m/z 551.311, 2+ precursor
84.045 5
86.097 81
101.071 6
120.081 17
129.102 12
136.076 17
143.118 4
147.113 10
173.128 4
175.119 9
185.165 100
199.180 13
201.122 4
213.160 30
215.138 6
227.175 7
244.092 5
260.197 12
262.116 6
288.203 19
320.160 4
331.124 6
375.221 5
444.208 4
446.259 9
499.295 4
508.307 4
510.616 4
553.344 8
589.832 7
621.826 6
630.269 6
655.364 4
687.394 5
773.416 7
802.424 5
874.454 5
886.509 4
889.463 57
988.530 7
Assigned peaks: y1 (147.113), y2 (260.197), y3 (375.221), y4 (446.259), y7 (802.424), y8 (889.463), y9 (988.530), b2 (213.160), y1-H2O (129.102), a2 (185.165), internal DQ (244.092), internal SDQ (331.124), internal SDQI (444.208), immonium Q-NH3 (84.045), immonium L/I (86.097), immonium Q (101.071)
Proposed sequence: IVSDQIADLK
Conf.: 99%
Mods: none; Calculated monoisotopic mass: 1100.6077 Da; Protein: DZF domain-containing protein (PSYICH_LOCUS7988, A0A9P0CZX7); Species: Psylliodes chrysocephalus; Precursor neutral mass: 1100.607 Da

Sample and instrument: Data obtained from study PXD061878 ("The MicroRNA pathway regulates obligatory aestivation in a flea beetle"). Sample origin: Psylliodes chrysocephalus. Conditions of this sample: material: whole body, adult females (pool of 4). The digest was prepared with trypsin. Acquired on Q Exactive with HCD.